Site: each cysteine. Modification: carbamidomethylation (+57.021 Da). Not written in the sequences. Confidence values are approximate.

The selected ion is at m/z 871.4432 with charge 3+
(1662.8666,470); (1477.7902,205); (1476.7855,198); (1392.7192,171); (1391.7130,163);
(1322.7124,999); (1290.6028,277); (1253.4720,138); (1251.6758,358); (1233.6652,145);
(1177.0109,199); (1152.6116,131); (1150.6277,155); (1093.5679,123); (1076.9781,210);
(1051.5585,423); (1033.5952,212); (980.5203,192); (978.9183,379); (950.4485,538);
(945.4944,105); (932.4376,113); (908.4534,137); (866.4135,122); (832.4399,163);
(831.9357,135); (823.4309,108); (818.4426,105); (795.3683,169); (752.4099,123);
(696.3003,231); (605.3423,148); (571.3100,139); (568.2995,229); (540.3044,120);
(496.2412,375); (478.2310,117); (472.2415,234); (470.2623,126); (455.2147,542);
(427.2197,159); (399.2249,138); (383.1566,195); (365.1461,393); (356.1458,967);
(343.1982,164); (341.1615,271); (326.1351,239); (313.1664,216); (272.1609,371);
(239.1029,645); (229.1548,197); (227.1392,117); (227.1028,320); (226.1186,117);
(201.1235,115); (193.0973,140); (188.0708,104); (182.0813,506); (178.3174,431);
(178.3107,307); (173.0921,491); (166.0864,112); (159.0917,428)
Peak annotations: 182.0813: y1 | 239.1029: y2 | 326.1351: y3 | 383.1566: y4 | 496.2412: y5 | 950.4485: y9 | 1290.6028: y12 | 173.0921: b2 | 272.1609: b3 | 343.1982: b4 | 472.2415: b5 | 571.3100: b6 | 1051.5585: b10 | 1152.6116: b11 | 1251.6758: b12 | 1322.7124: b13 | 1476.7855: b15 | 1662.8666: b16 | 831.9357: b16++ | 365.1461: y4-H2O | 478.2310: y5-H2O | 932.4376: y9-H2O | 1233.6652: b12-H2O | 201.1235: internal-VT | 226.1186: internal-APG | 227.1028: internal-PE | 341.1615: internal-PGW | 356.1458: internal-PEE | 399.2249: internal-VAEV | 455.2147: internal-PEEV | 568.2995: internal-PEEVL | 605.3423: internal-PHVTVA | 696.3003: internal-PGWPEE | 159.0917: imm(W) | 832.4399: b16++ 13C | 1477.7902: b15 13C
Top candidate: TAVAEVFPHVTVAPGWPEEVLGSGY
Reliability: very strong, 99%
Alternative assignments: nothing close
Formula: C122H178N28O36
From protein: Protein FAM151A (FAM151A, Q8WW52)
Protein's organism: Homo sapiens
Neutral mass: 2611.308 Da

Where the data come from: Material from Homo sapiens was analysed. Conditions of this sample: method: Orbitrap Fusion Lumos, chymotrypsin digest, EThcD. Peptides were produced with chymotrypsin as the protease. The data were collected using HCD fragmentation.